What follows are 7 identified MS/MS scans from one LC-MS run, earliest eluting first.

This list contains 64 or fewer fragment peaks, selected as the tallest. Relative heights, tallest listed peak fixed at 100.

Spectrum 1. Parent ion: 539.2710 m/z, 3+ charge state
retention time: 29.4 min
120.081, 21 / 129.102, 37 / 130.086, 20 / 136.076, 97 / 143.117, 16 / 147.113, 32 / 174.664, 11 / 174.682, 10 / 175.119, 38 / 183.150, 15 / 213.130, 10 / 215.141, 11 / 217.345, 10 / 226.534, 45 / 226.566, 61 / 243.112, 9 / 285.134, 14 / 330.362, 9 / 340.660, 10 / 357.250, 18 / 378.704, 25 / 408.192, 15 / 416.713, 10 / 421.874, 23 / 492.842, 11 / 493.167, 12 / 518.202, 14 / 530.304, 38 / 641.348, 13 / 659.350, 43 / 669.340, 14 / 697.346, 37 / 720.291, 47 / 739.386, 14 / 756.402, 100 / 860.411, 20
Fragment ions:
- 175.119: y1
- 530.304: y4
- 659.350: y5
- 756.402: y6
- 378.704: y6++
- 697.346: b6
- 860.411: b7
- 641.348: y5-H2O
- 739.386: y6-NH3
- 340.660: b6-NH3++
- 143.117: a2
- 285.134: int(HF)
- 120.081: imm. F
- 136.076: imm. Y
Leading candidate: VAQHFNYPENQIR, 90%
Formula: C72H106N22O21; Bond coverage: 5 of 12

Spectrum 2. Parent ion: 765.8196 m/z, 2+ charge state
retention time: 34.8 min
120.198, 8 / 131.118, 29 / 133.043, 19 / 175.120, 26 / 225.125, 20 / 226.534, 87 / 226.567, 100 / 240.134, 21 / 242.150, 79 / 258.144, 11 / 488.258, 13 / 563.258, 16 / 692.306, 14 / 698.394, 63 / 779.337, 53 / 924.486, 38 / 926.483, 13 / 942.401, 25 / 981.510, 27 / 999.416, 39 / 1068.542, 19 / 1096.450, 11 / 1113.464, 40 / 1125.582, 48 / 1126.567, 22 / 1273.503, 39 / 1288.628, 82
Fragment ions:
- 175.120: y1
- 563.258: y4
- 692.306: y5
- 779.337: y6
- 942.401: y7
- 999.416: y8
- 1113.464: y9
- 1273.503: y10
- 258.144: b3
- 1096.450: y9-NH3
- 240.134: b3-H2O
- 133.043: imm. C(cam)
Leading candidate: ASVC[Carbamidomethyl]NGYSELC[Carbamidomethyl]DR, 99%
Formula: C60H95N19O24S2; Bond coverage: 8 of 12
Probably co-isolated: IQYGSGPEPIQANR/2 at m/z 765.39, with b2 242.150, y4 488.258, y6 698.394, y8 924.486, y9 981.510, y10 1068.542, y12 1288.628

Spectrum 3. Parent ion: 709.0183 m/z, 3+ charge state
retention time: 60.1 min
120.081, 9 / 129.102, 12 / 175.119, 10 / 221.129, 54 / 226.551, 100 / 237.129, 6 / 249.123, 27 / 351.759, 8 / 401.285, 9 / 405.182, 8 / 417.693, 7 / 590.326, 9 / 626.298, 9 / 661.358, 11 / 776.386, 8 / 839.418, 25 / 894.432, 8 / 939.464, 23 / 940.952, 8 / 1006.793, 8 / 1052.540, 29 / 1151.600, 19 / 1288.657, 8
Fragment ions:
- 175.119: y1
- 590.326: y6
- 661.358: y7
- 776.386: y8
- 939.464: y9
- 1052.540: y10
- 1151.600: y11
- 1288.657: y12
- 839.418: y15++
- 249.123: b2
- 894.432: y16-H2O++
- 221.129: a2
- 120.081: imm. F
Leading candidate: TFAQPEYHVIYDAGASSIR, 99%
Formula: C96H141N25O30; Bond coverage: 10 of 18

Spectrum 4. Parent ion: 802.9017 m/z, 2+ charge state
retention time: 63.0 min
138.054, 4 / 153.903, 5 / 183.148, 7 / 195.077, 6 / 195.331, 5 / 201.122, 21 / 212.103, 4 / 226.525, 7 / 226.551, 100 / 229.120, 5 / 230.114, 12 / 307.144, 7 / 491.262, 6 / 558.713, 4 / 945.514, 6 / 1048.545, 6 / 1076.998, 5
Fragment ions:
- 307.144: y2
- 491.262: y4
- 1048.545: y9
- 230.114: b2
- 212.103: b2-H2O
Leading candidate: TQQQALDELSALC[Carbamidomethyl]K, 90%
Formula: C66H113N19O25S; Bond coverage: 4 of 13

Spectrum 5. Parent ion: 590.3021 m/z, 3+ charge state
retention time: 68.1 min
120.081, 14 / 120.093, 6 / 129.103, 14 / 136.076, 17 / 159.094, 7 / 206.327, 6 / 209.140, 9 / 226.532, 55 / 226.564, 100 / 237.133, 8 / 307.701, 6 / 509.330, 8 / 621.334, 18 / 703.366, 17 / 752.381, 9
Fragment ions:
- 703.366: y6
- 237.133: b2
- 621.334: b6
- 752.381: b7
- 129.103: y1-H2O
- 209.140: a2
Leading candidate: HVVGIDMSNIIDQAEK, 90%
Formula: C75H125N21O26S; Bond coverage: 4 of 15

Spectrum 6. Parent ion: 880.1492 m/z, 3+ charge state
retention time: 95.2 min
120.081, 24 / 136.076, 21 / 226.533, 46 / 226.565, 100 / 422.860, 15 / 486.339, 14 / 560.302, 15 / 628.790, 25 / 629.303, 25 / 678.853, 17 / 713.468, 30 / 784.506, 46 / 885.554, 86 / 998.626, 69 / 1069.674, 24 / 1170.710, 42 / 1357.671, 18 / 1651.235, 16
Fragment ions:
- 486.339: y4
- 713.468: y6
- 784.506: y7
- 885.554: y8
- 998.626: y9
- 1069.674: y10
- 1170.710: y11
- 628.790: b11++
- 120.081: imm. F
Leading candidate: FLQGQQSHDNTVLTAITALNVVIR, 90%
Formula: C116H192N34O36; Bond coverage: 8 of 23

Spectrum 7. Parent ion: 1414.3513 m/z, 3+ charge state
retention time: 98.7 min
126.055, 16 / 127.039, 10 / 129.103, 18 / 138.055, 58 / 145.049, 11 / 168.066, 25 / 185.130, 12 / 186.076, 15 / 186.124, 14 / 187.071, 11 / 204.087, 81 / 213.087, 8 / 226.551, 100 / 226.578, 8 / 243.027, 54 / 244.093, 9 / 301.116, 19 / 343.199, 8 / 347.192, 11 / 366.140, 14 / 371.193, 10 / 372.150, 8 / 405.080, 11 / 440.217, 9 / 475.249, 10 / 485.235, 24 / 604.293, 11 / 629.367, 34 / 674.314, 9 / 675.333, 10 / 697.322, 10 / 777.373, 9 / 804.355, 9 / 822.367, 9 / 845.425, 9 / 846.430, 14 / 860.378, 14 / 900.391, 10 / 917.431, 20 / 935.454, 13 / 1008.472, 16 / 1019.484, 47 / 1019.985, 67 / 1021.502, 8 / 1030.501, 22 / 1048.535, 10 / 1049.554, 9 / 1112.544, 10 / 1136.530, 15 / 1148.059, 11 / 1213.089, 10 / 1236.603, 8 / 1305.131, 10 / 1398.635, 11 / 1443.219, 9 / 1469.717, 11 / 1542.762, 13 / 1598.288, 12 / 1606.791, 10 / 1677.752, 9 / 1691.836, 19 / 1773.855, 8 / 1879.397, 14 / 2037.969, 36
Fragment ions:
- 347.192: y3
- 475.249: y4
- 604.293: y5
- 675.333: y6
- 1008.472: y9
- 1136.530: y10
- 1398.635: y12
- 1469.717: y13
- 2037.969: y18
- 1019.484: y18++
- 185.130: b2
- 371.193: b4
- 485.235: b5
- 697.322: b7
- 860.378: b8
- 1030.501: b10
- 129.103: y1-H2O
- 777.373: y14-NH3++
- 900.391: b9-NH3
- 343.199: a4
- 301.116: int(GEN)
- 372.150: int(AGEN)
- 674.314: int(PDYGIQ)
- 1019.985: y18++ M+1
Leading candidate: LAGENPDYGIQSLFEAIEAGKPPSWTAYVQTMTAEQAEK, 90%
Formula: C189H286N46O63S; Bond coverage: 15 of 38

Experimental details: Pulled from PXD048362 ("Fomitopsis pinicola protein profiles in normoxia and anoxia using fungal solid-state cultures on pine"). Sample from Fomitopsis pinicola. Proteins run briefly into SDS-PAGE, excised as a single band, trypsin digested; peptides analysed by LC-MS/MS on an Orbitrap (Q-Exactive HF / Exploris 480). The peptides result from digestion with trypsin. Measurements were performed with Orbitrap Exploris 480 as the instrument.